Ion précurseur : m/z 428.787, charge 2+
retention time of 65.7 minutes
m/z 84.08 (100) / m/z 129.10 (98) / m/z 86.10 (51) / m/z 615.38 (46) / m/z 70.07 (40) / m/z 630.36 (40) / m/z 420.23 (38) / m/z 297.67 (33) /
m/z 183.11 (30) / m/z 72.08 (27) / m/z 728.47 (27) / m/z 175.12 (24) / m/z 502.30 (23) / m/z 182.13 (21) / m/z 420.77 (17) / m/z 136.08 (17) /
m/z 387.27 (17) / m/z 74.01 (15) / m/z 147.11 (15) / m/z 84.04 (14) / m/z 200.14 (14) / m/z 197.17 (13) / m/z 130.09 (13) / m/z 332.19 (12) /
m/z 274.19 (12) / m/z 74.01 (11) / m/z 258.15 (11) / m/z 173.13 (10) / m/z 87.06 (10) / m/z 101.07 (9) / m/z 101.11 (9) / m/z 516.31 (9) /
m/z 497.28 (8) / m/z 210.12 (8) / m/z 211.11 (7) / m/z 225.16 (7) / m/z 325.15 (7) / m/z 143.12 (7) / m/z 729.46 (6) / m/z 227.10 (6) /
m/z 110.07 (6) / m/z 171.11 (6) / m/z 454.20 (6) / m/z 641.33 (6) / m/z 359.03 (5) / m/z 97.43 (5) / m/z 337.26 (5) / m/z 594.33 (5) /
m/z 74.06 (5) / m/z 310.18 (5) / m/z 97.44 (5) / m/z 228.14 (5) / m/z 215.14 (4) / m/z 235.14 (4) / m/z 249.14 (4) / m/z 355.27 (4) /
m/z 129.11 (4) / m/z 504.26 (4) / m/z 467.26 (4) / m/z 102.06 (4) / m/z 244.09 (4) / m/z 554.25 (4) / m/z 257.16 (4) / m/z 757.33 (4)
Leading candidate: KLIDIVR
Match probability: 50%
Not ruled out: KIIDLVR - 50%
The sequence fits with Ile and with Leu.
Observed mass: 855.559 Da
Matched peaks for the first candidate: 72.08 is immonium V | 84.08 is immonium K-NH3 | 86.10 is immonium L/I | 101.11 is a1 | 129.11 is immonium R | 175.12 is y1 | 225.16 is b2-NH3 | 257.16 is y2-NH3 | 274.19 is y2 | 337.26 is b3-H2O | 355.27 is b3 | 387.27 is y3 | 502.30 is y4 | 615.38 is y5 | 728.47 is y6

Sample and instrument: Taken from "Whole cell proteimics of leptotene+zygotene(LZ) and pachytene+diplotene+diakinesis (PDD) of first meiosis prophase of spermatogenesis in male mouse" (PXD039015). The sample analysed here came from Mus musculus. The study asks how L-2-hydroxyglutarate made by the testis-specific lactate dehydrogenase C affects centromeres and heterochromatin during male meiosis. This dataset compares whole-cell proteomes of FACS-sorted leptotene/zygotene cells with pachytene/diplotene/diakinesis germ cells from reporter mouse testes, with five to six replicates per stage. Digestion protease: trypsin. Acquisition: HCD on Q Exactive Plus.